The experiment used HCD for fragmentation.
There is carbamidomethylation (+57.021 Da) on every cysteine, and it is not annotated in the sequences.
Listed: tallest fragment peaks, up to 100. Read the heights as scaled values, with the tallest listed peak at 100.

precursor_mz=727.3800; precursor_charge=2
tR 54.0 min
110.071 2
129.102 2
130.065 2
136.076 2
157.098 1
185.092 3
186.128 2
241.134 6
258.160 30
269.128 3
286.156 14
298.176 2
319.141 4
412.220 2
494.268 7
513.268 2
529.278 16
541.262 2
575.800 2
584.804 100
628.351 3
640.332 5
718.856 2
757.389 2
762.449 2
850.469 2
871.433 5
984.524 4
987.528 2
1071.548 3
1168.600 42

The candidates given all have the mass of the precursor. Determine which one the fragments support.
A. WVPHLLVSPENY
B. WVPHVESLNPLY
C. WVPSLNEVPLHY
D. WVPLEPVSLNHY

Answer: C
Number of matched b and y ions: 4 for A, 4 for B, 10 for C and 5 for D.

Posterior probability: 99%
Marked peaks: imm(H) 110.071 | imm(Y) 136.076 | int(PS-CO) 157.098 | int(PS) 185.092 | a2+ 258.160 | b2+ 286.156 | int(PSL) 298.176 | y2+ 319.141 | int(PSLN) 412.220 | y4+ 529.278 | int(PSLNE) 541.262 | y10-H2O++ 575.800 | y10++ 584.804 | y5+ 628.351 | int(PSLNEV) 640.332 | y6+ 757.389 | y7+ 871.433 | y8+ 984.524 | y9+ 1071.548 | y10+ 1168.600